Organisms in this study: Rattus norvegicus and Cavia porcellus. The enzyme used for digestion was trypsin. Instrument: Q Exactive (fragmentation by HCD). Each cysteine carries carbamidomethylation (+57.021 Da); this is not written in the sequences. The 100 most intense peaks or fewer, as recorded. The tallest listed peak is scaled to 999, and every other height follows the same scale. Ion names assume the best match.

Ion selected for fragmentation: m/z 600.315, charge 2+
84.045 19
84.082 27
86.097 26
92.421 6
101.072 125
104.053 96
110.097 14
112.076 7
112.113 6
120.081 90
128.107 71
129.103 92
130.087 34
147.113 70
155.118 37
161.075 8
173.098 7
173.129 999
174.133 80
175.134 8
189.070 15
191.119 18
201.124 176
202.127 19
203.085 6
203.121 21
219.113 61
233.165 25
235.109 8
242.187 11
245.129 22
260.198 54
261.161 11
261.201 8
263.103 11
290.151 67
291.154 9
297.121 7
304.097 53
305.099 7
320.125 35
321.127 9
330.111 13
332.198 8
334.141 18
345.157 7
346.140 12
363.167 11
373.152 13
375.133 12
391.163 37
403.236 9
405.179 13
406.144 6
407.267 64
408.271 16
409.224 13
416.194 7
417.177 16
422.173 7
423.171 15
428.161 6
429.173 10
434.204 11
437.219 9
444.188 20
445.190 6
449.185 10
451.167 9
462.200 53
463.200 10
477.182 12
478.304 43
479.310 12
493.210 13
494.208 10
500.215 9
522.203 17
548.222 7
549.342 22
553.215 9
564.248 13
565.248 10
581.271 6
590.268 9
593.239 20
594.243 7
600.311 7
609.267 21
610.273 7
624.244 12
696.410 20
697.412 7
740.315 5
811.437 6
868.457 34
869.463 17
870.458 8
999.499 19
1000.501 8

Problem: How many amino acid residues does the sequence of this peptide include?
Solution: 11 residues.

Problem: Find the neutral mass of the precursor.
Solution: Neutral mass: 1198.615 Da; formula: (m/z − 1.00728) × 2.

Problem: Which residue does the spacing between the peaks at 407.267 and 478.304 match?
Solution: gap=71.037; residue=alanine (A); residue mass=71.037

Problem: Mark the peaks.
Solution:
84.082 → Imm-K-NH3
86.097 → Imm-L/I
104.053 → Imm-M
120.081 → Imm-F
129.103 → y1-H2O
130.087 → y1-NH3
147.113 → y1
161.075 → internal-MG-CO
173.129 → a2
174.133 → a2 isotope
175.134 → a2 2nd isotope
189.070 → internal-MG
191.119 → internal-FA-CO
201.124 → b2
202.127 → b2 isotope
219.113 → internal-FA
233.165 → internal-FL-CO
235.109 → internal-DF-CO
242.187 → y2-H2O
260.198 → y2
261.161 → internal-FL
261.201 → y2 isotope
263.103 → internal-DF
290.151 → internal-FAA
291.154 → internal-FAA isotope
304.097 → internal-MGD
305.099 → internal-MGD isotope
320.125 → internal-GDF
321.127 → internal-GDF isotope
332.198 → internal-AFL
334.141 → internal-DFA
391.163 → internal-GDFA
403.236 → internal-AAFL
405.179 → internal-DFAA
407.267 → y3
408.271 → y3 isotope
437.219 → internal-FAAF
451.167 → internal-MGDF
478.304 → y4
479.310 → y4 isotope
549.342 → y5
600.311 → precursor++
696.410 → y6
697.412 → y6 isotope
811.437 → y7
868.457 → y8
869.463 → y8 isotope
999.499 → y9
1000.501 → y9 isotope

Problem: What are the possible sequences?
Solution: TVMGDFAAFLK (99%)

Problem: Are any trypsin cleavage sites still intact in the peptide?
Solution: The peptide contains none.

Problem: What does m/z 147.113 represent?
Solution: For m/z 147.113, the assignment is y1: the last residue (K), charge 1+.

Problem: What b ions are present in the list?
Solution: b2.

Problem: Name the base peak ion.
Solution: m/z: 173.129 | Ion: a2 | Description: the first 2 residues (TV), charge 1+, minus CO